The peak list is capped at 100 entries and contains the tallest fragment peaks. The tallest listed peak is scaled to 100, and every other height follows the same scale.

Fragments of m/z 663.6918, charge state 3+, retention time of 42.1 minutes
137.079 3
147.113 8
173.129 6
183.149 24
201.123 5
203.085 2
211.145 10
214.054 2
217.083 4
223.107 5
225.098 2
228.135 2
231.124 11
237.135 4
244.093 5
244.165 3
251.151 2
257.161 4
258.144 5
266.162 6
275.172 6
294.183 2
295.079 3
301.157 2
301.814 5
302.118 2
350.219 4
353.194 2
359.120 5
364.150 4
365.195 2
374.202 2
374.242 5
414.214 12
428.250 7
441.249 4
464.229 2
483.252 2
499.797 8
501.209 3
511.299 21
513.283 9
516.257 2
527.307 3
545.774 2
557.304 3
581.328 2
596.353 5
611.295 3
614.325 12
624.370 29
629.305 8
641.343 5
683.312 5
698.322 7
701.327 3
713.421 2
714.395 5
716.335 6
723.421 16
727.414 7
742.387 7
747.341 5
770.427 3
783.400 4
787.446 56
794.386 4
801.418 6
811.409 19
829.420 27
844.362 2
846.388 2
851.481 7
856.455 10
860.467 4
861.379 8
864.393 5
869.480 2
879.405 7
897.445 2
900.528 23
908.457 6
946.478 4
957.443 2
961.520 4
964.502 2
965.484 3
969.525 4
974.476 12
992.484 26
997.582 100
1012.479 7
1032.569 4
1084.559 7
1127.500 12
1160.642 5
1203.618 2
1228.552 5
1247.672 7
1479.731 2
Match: KHSEFISYPIYLHVQK (confidence 99%)
PTMs: none
Chemical formula: C95H141N23O24
Calculated monoisotopic mass: 1988.0520 Da
Share of listed intensity explained: 61%
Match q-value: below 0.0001
Organism: Sordaria macrospora
Precursor neutral mass: 1988.054 Da
Order not shown by the fragments: K1-H2, E4-F5, Y11-L12
Fragment assignments: 147.113 = y1; 173.129 = internal IS-CO; 183.149 = internal PI-CO; 201.123 = internal IS; 211.145 = internal PI; 217.083 = internal SE; 225.098 = internal HS; 228.135 = internal VQ; 237.135 = internal HV; 251.151 = internal LH; 257.161 = y2-H2O; 258.144 = y2-NH3; 266.162 = b2; 275.172 = y2; 350.219 = internal LHV; 353.194 = b3; 364.150 = internal SEF; 365.195 = internal HVQ; 374.242 = y3; 414.214 = internal YLH; 464.229 = b4-H2O; 501.209 = internal HSEF; 511.299 = y4; 513.283 = internal YLHV; 611.295 = b5-H2O; 629.305 = b5; 714.395 = a6; 723.421 = internal PIYLHV; 742.387 = b6; 770.427 = y6-NH3; 787.446 = y6; 811.409 = b7-H2O; 829.420 = b7; 900.528 = y7; 974.476 = b8-H2O; 992.484 = b8; 997.582 = y8; 1160.642 = y9; 1247.672 = y10
Probably mixed in: NEDIELGPVEGR [z=2] - 244.093 = b2; 359.120 = b3; 557.304 = y5; 614.325 = y6; 727.414 = y7; 856.455 = y8; 1084.559 = y10

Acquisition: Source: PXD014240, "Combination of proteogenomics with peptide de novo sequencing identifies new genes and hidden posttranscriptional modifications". Origin (species): Sordaria macrospora. Sample conditions: strain: R19027 (wild type); genotype: wild type; genome: PRJNA391581; material: mycelium; time: 7 days; medium: BMM liquid medium; method: trypsin digestion, pH 8. Enzymatic digestion was performed using trypsin.